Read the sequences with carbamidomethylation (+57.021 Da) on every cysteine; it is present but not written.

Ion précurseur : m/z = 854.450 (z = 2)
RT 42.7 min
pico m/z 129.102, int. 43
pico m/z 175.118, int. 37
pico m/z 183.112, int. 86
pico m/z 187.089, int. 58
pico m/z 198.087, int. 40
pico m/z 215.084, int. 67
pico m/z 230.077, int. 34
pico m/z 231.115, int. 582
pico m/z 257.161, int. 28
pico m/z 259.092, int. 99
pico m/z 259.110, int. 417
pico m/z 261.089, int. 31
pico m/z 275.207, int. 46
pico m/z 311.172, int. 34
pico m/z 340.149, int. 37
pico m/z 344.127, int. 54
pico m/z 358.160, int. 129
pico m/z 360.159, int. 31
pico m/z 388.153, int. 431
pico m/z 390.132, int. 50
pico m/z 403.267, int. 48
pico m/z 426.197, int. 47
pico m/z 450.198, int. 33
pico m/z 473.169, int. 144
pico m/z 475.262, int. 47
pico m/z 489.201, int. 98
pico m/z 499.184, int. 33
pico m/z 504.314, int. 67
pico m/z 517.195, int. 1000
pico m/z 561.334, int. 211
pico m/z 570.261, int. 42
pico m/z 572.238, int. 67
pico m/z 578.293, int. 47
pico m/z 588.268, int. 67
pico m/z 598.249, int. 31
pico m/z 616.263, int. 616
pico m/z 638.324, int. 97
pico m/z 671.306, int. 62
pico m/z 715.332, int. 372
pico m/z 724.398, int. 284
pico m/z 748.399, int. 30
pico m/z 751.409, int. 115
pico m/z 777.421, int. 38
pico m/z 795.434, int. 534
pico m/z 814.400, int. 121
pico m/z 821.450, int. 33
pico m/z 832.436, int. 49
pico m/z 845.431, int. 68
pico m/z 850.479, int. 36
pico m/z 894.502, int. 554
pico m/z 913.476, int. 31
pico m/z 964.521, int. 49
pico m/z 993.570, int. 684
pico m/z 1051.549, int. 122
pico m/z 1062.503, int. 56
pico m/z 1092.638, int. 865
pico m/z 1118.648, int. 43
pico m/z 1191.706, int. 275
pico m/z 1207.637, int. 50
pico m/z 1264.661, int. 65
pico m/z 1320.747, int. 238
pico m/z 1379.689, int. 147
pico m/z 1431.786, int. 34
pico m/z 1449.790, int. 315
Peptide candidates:
#1 [Delta:H(2)C(2)]-TMEEVVVVAYGTQKK (fairly high)
Matched intensity: 82% | Cleavages seen: 12 of 14 | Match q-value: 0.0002 | Order taken from the database: T1-M2
Fragment matches: y1-H2O = 129.102, a2 = 231.115, internal QK = 257.161, internal EE = 259.092, b2 = 259.110, internal ME = 261.089, y2 = 275.207, internal EEV-H2O = 340.149, internal EEV = 358.160, a3 = 360.159, b3 = 388.153, internal MEE = 390.132, y3 = 403.267, internal YGTQ = 450.198, a4 = 489.201, b4-H2O = 499.184, y4 = 504.314, b4 = 517.195, y5 = 561.334, a5 = 588.268, b5-H2O = 598.249, b5 = 616.263, b6 = 715.332, y6 = 724.398, y7-H2O = 777.421, y7 = 795.434, b7 = 814.400, y8 = 894.502, y9 = 993.570, y10 = 1092.638, y11 = 1191.706, y12 = 1320.747, y13-H2O = 1431.786, y13 = 1449.790

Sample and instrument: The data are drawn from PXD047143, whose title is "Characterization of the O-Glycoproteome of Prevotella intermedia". Organism of origin: Prevotella intermedia ATCC 25611 = DSM 20706. Conditions of this sample: strain: ATCC 25611. The digest was prepared with trypsin. Data were collected on Orbitrap Fusion Lumos.